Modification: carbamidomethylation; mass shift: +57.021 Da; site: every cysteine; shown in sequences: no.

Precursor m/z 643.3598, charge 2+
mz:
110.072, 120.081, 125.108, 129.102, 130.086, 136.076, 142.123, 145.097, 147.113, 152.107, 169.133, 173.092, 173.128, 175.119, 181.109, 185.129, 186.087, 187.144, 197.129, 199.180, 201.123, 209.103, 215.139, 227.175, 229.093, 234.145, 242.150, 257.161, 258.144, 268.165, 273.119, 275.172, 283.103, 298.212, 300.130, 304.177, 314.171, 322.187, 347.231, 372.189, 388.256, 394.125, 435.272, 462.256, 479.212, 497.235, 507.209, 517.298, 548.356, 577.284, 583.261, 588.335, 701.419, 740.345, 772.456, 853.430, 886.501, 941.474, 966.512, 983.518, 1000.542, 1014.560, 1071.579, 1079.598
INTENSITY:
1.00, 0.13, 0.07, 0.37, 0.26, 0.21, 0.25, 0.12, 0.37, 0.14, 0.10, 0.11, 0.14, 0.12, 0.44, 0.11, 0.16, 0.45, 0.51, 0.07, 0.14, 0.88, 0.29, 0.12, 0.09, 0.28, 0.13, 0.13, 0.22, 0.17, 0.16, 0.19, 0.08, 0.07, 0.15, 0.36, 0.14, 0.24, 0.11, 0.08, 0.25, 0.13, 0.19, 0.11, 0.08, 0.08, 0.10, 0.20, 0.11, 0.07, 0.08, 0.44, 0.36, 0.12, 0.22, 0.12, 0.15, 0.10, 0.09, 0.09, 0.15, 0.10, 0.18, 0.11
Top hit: LTANNALAELQK
Estimated confidence: 0.99
Theoretical neutral mass: 1284.7038 Da | Precursor mass error: +1.0 ppm | Explained intensity: 42% | Cleavages seen: 10 of 11 | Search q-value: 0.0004 | Order taken from the database: L1-T2
What each peak is: 197.129 = b2-H2O | 187.144 = a2 | 588.335 = y5 | 147.113 = y1 | 129.102 = y1-H2O | 701.419 = y6 | 215.139 = b2 | 130.086 = y1-NH3 | 388.256 = y3 | 258.144 = y2-NH3 | 772.456 = y7 | 517.298 = y4 | 275.172 = y2 | 1071.579 = y10 | 268.165 = b3-H2O | 886.501 = y8 | 1000.542 = y9 | 300.130 = int ANN | 314.171 = int LAE | 257.161 = y2-H2O | 983.518 = y9-NH3 | 497.235 = b5-NH3

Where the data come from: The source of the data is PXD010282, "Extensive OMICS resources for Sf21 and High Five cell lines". Species in the dataset: Spodoptera frugiperda and Trichoplusia ni. The sample: strain: Sf21; material: cells; extract: tryptic peptides, high pH reversed-phase prefractionated; method: MaxQuant Andromeda peak list, HCD FTMS. Protease: trypsin. Fragment peaks have been charge-reduced to 1+ wherever their charge could be determined.